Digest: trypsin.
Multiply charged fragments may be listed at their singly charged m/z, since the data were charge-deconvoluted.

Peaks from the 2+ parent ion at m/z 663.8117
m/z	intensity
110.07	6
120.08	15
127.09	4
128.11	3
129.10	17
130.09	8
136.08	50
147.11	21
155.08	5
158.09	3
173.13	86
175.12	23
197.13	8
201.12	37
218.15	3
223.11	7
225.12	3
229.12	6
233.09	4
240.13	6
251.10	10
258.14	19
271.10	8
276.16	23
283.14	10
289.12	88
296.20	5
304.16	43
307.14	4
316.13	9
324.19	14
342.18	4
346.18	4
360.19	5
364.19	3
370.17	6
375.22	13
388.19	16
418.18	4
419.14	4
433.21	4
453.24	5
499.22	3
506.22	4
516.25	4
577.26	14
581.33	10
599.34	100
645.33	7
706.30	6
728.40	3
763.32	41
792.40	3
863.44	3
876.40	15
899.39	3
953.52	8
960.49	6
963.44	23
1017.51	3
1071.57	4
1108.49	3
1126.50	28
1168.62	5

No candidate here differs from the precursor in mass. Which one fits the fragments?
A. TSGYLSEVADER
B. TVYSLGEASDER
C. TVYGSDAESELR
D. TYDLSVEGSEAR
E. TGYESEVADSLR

Pick B, TVYSLGEASDER. How many b and y ions match? 2 for A, 11 for B, 5 for C, 1 for D and 1 for E.

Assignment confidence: 0.99
Interpreted peaks:
imm(Y)	136.08
y1-NH3	158.09
a2	173.13
y1	175.12
b2	201.12
internal YS-CO	223.11
internal YS-H2O	233.09
internal SLG-H2O	240.13
internal YS	251.10
internal SLG	258.14
y2	304.16
b3-H2O	346.18
b3	364.19
b4-H2O	433.21
y4	506.22
y5	577.26
y6	706.30
y7	763.32
y8	876.40
y9	963.44
y10-H2O	1108.49
y10	1126.50